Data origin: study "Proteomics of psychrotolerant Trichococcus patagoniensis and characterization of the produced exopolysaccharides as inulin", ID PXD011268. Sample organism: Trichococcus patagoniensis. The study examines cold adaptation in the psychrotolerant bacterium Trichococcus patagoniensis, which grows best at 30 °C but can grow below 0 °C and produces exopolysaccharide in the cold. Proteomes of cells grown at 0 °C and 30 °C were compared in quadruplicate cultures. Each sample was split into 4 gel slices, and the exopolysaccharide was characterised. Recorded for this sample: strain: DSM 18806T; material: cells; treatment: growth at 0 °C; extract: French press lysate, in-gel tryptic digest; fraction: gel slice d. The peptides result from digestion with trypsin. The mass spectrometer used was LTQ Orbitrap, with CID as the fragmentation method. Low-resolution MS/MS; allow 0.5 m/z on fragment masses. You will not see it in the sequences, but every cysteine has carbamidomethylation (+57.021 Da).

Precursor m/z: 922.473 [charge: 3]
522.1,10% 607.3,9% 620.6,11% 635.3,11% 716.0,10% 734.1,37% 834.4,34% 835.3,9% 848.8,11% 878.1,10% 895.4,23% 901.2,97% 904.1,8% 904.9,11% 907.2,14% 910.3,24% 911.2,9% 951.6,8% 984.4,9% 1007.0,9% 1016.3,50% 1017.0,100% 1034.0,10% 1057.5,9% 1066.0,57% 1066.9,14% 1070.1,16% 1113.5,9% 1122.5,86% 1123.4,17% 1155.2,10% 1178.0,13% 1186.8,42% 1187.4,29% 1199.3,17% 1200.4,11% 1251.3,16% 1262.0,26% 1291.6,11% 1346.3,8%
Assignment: YTKEIVPSLMEKFEYSSIM(+15.99)QTPK (prob. 0.99)
Molecular formula: C125H197N27O39S2
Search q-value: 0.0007
Neutral mass: 2764.397 Da
Fragment annotation:
  522.1 b4
  734.1 b6
  834.4 y21^3+
  848.8 b14^2+
  901.2 b8-NH3
  907.2 y8
  1016.3 y17^2+
  1017.0 b17^2+
  1066.0 y18^2+
  1070.1 y9
  1113.5 y19-H2O^2+
  1122.5 y19^2+
  1178.0 y20-H2O^2+
  1186.8 y20^2+
  1199.3 y10
  1200.4 y10 iso1
  1251.3 y21^2+
  1262.0 b21^2+
  1291.6 b11
  1346.3 y11